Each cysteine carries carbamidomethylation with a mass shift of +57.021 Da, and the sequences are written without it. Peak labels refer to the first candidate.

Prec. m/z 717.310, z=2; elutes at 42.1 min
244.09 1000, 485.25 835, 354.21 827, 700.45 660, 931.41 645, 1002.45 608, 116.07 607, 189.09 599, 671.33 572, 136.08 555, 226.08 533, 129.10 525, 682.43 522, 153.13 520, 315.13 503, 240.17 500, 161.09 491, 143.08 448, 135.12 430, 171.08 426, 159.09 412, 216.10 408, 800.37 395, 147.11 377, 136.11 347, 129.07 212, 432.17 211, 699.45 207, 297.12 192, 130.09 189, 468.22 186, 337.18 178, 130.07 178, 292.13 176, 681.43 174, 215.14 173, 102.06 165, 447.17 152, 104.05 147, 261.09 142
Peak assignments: 244.09 [internal NE]; 485.25 [y4]; 354.21 [y3]; 931.41 [y7]; 1002.45 [y8]; 189.09 [b2]; 671.33 [y5]; 226.08 [internal NE-18]; 153.13 [y1]; 315.13 [internal NEA]; 240.17 [y2]; 161.09 [a2]; 135.12 [y1-18]; 171.08 [b2-18]; 159.09 [imm(W)]; 216.10 [internal TN]; 800.37 [y6]; 136.11 [y1-17]; 432.17 [b4]; 297.12 [internal NEA-18]; 468.22 [y4-17]; 337.18 [y3-17]; 102.06 [imm(E)]; 447.17 [internal MEW]; 104.05 [imm(M)]; 261.09 [internal ME]
Possible identities:
* STNEAMEWMNSK[+6.0201]: 0.99
Mods: a heavy SILAC label on K12
Chemical formula: C52[13C]6H90N16O22S2
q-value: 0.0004
Organism: Mus musculus

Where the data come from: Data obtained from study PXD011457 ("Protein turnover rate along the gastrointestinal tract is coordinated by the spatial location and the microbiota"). Origin (species): Mus musculus. Epithelial cells were lysed in boiling SDS buffer, digested with LysC by FASP and fractionated by SAX into pH fractions. Mucus samples were prepared by FASP with guanidinium chloride. Analysis was by nanoLC-MS/MS on a Q Exactive. Conditions of this sample: treatment: germ-free. Fragmentation = HCD.